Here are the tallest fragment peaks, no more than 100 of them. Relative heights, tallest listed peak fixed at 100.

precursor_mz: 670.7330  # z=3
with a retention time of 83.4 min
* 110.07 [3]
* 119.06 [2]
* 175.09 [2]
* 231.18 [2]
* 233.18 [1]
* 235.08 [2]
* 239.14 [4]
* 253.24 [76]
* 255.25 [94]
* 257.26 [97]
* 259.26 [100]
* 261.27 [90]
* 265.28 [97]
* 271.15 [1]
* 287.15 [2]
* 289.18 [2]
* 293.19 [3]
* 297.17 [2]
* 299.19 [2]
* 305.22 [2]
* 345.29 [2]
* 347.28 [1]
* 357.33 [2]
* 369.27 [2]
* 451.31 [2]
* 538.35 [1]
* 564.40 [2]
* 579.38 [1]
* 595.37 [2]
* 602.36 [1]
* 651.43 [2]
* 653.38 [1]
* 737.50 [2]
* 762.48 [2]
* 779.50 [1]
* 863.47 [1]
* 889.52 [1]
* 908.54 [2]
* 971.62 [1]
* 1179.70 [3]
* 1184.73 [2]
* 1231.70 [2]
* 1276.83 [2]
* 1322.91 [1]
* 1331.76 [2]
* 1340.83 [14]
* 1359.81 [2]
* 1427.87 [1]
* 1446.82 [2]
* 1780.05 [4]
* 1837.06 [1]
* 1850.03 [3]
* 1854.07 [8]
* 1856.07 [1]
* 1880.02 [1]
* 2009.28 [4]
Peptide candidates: {"(+304.21)-K(+304.21)YAMEQSIK(+304.21)": "fairly confident, 90%"}
PTMs: a TMTpro tag on the N-terminus, a TMTpro tag on K1 and a TMTpro tag on K9; Molecular formula: C72[13C]21H155N15[15N]6O24S; Calculated monoisotopic mass: 2009.1801 Da; Precursor mass error: -1.5 ppm; Intensity explained: 3%; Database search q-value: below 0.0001
Explained peaks: 305.22 tag ion; 369.27 b1^2; 451.31 y1; 564.40 y2; 651.43 y3; 762.48 y4-17; 779.50 y4; 908.54 y5; 971.62 b3; 1231.70 b5; 1446.82 b7

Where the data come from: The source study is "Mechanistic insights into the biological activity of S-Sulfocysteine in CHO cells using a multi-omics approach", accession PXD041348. Derived from Cricetulus griseus. Conditions of this sample: run type: fraction series; strain: CHO-K1 GS; material: cells; extract: tryptic peptides, high pH reversed-phase fraction; fraction: fraction 4. The digestion used trypsin. MS instrument: timsTOF Pro.